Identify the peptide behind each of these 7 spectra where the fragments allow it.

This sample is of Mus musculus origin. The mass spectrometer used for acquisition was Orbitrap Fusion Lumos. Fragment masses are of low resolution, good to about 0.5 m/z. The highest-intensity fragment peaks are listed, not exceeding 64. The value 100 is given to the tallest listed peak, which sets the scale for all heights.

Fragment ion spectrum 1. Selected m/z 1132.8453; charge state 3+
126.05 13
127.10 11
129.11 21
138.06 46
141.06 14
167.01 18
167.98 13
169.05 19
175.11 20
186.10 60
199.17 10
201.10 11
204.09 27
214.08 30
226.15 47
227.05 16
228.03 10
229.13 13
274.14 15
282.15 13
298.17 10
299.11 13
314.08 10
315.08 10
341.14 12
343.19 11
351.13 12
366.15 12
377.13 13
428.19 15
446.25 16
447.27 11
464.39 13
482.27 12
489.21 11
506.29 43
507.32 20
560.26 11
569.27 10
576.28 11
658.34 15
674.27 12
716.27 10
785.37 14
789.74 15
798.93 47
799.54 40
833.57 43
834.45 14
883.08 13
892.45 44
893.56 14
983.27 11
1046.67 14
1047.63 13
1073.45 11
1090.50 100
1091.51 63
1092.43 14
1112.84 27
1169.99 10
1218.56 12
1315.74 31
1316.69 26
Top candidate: unidentified
Neutral mass: 3395.514 Da

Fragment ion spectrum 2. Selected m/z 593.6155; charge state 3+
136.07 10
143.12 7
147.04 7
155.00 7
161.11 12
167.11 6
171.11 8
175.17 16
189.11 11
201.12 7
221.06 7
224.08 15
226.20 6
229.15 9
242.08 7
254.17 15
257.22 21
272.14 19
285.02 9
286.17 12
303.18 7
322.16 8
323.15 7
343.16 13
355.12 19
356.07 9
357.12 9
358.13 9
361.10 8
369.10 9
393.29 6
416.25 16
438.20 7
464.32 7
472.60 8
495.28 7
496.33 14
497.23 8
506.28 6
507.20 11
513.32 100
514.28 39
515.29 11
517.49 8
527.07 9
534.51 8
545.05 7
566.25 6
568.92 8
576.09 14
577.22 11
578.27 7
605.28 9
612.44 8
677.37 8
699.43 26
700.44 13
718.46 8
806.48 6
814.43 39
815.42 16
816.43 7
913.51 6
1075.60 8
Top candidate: TSTAPSS[Phospho]PGVDSVPLQR
How sure: 90%
Runners-up: none found
Monoisotopic mass: 1777.8248 Da; Precursor error: -0.0 ppm; Explained intensity: 55%; From protein: Catenin delta-2 (Ctnnd2, O35927); Neutral mass: 1777.825 Da; Stretches of unproven order: T1-S2, T3-A4, P5-S7, P8-G9
What each peak is:
136.07 10 none
143.12 7 none
147.04 7 none
155.00 7 none
161.11 12 a(2)
167.11 6 none
171.11 8 b(2)-18
175.17 16 y(1)
189.11 11 b(2)
201.12 7 none
221.06 7 none
224.08 15 none
226.20 6 none
229.15 9 none
242.08 7 none
254.17 15 none
257.22 21 y(4)^2+
272.14 19 b(3)-18
285.02 9 none
286.17 12 y(2)-17
303.18 7 y(2)
322.16 8 none
323.15 7 none
343.16 13 b(4)-18
355.12 19 none
356.07 9 none
357.12 9 none
358.13 9 none
361.10 8 b(4)
369.10 9 none
393.29 6 none
416.25 16 y(3)
438.20 7 none
464.32 7 none
472.60 8 none
495.28 7 y(4)-18
496.33 14 y(4)-17
497.23 8 none
506.28 6 none
507.20 11 none
513.32 100 y(4)
514.28 39 y(4) isotope
515.29 11 none
517.49 8 none
527.07 9 none
534.51 8 y(10)^2+
545.05 7 none
566.25 6 none
568.92 8 y(11)-98^2+
576.09 14 none
577.22 11 none
578.27 7 none
605.28 9 none
612.44 8 y(5)
677.37 8 none
699.43 26 y(6)
700.44 13 y(6) isotope
718.46 8 none
806.48 6 none
814.43 39 y(7)
815.42 16 y(7) isotope
816.43 7 none
913.51 6 y(8)
1075.60 8 none

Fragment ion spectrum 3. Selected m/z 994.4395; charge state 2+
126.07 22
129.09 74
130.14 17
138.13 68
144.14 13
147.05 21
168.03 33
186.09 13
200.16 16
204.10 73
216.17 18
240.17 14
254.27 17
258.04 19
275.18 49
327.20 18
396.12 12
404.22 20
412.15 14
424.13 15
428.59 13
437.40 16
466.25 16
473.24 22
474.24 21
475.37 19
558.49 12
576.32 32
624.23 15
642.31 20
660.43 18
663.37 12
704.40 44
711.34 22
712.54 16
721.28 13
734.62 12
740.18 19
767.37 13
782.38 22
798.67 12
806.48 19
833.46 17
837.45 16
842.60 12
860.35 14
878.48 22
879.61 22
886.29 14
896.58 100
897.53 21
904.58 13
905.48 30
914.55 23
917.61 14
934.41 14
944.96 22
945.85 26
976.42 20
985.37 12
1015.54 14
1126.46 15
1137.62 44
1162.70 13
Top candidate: no confident match
Neutral mass: 1986.864 Da

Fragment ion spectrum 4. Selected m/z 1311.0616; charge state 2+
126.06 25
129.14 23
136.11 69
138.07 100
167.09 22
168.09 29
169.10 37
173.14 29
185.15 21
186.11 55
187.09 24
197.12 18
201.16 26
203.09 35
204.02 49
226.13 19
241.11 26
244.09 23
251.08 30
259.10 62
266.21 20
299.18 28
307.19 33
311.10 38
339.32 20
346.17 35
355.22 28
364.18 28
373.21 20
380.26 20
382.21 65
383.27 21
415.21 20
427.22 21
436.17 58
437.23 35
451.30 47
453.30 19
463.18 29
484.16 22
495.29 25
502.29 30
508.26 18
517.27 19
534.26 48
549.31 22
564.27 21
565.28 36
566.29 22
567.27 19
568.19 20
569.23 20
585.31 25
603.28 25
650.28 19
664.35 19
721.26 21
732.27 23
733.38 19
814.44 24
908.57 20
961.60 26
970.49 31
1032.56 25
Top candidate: unidentified
Neutral mass: 2620.109 Da

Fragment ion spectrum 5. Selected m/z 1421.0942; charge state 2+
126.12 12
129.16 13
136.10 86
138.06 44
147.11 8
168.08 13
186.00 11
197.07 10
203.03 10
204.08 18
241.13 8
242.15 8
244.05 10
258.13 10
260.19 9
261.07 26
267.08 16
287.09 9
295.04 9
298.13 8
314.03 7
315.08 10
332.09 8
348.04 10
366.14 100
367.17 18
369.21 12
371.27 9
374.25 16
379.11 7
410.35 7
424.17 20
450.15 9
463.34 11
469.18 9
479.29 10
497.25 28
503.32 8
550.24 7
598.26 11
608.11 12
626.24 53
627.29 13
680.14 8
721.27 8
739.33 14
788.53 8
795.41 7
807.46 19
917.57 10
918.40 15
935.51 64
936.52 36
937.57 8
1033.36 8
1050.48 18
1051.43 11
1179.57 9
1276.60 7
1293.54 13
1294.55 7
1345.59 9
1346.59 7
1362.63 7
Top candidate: unassigned
Neutral mass: 2840.174 Da

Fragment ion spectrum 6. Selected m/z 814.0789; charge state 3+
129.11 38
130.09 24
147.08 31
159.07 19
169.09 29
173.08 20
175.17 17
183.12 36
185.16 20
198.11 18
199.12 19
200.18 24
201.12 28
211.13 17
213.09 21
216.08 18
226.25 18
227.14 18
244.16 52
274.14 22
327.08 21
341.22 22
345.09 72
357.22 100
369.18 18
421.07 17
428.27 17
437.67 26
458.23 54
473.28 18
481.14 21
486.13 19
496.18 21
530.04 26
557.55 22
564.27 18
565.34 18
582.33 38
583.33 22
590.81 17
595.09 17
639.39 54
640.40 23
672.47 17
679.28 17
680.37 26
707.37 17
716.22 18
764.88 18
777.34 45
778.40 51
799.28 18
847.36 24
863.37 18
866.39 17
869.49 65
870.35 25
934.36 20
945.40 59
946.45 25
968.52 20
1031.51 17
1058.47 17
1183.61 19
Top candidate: SPRPTS[Phospho]APAIAQSQVTEGPGAPIK
How sure: 45%
Runners-up: SPRPT[Phospho]SAPAIAQSQVTEGPGAPIK 40%; S[Phospho]PRPTSAPAIAQSQVTEGPGAPIK 10%
Positional isomers that this scan does not fully resolve.
From protein: Protein 4.1 (Epb41, P48193); Neutral mass: 2439.215 Da
What each peak is (best match):
129.11 38 y(1)-18
130.09 24 none
147.08 31 y(1)
159.07 19 none
169.09 29 none
173.08 20 none
175.17 17 none
183.12 36 none
185.16 20 b(2)
198.11 18 none
199.12 19 none
200.18 24 none
201.12 28 none
211.13 17 none
213.09 21 none
216.08 18 none
226.25 18 none
227.14 18 none
244.16 52 none
274.14 22 none
327.08 21 none
341.22 22 b(3)
345.09 72 none
357.22 100 y(3)
369.18 18 none
421.07 17 none
428.27 17 y(4)
437.67 26 b(8)^2+
458.23 54 none
473.28 18 b(9)^2+
481.14 21 none
486.13 19 none
496.18 21 none
530.04 26 b(10)^2+
557.55 22 none
564.27 18 none
565.34 18 y(6)-17 or b(11)^2+
582.33 38 y(6)
583.33 22 none
590.81 17 none
595.09 17 none
639.39 54 y(7)
640.40 23 y(7) isotope
672.47 17 none
679.28 17 b(7)-98
680.37 26 none
707.37 17 none
716.22 18 none
764.88 18 none
777.34 45 b(7)
778.40 51 none
799.28 18 none
847.36 24 b(9)-98
863.37 18 none
866.39 17 none
869.49 65 y(9)
870.35 25 y(9) isotope
934.36 20 none
945.40 59 b(9)
946.45 25 b(9) isotope
968.52 20 y(10)
1031.51 17 b(11)-98
1058.47 17 b(10)
1183.61 19 y(12)

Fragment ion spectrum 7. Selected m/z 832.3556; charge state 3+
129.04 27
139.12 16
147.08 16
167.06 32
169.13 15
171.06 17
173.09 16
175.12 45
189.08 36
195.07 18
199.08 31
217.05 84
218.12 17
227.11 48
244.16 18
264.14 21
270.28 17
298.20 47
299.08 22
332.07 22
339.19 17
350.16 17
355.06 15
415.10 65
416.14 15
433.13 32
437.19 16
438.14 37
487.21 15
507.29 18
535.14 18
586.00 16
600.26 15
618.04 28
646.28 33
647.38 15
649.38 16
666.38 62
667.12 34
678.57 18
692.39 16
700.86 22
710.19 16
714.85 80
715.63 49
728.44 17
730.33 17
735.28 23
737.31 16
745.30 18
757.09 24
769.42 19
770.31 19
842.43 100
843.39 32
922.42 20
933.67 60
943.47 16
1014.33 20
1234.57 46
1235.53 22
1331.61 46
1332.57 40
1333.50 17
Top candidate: SEDTVPEAAS[Phospho]PPPSQGQHYFDR
How sure: 95%
Runners-up: none found
Monoisotopic mass: 2494.0438 Da; Precursor error: +0.5 ppm; Explained intensity: 44%; From protein: Beta-adducin (Add2, Q9QYB8); Neutral mass: 2494.045 Da; Stretches of unproven order: S1-E2, V5-S10, P13-Q15, G16-Q17, F20-D21
What each peak is:
129.04 27 none
139.12 16 none
147.08 16 none
167.06 32 none
169.13 15 none
171.06 17 none
173.09 16 none
175.12 45 y(1)
189.08 36 a(2)
195.07 18 none
199.08 31 b(2)-18
217.05 84 b(2)
218.12 17 none
227.11 48 none
244.16 18 none
264.14 21 none
270.28 17 none
298.20 47 none
299.08 22 none
332.07 22 b(3)
339.19 17 none
350.16 17 none
355.06 15 none
415.10 65 b(4)-18
416.14 15 b(4)-18 isotope
433.13 32 b(4)
437.19 16 y(3)
438.14 37 none
487.21 15 none
507.29 18 none
535.14 18 none
586.00 16 none
600.26 15 y(4)
618.04 28 y(10)^2+
646.28 33 none
647.38 15 none
649.38 16 none
666.38 62 y(11)^2+
667.12 34 none
678.57 18 none
692.39 16 none
700.86 22 none
710.19 16 none
714.85 80 y(12)^2+
715.63 49 none
728.44 17 none
730.33 17 a(7)
735.28 23 none
737.31 16 y(5)
745.30 18 none
757.09 24 none
769.42 19 none
770.31 19 none
842.43 100 none
843.39 32 none
922.42 20 y(7)
933.67 60 y(17)-98^2+ or y(16)^2+
943.47 16 none
1014.33 20 none
1234.57 46 y(10)
1235.53 22 y(10) isotope
1331.61 46 y(11)
1332.57 40 y(11) isotope
1333.50 17 none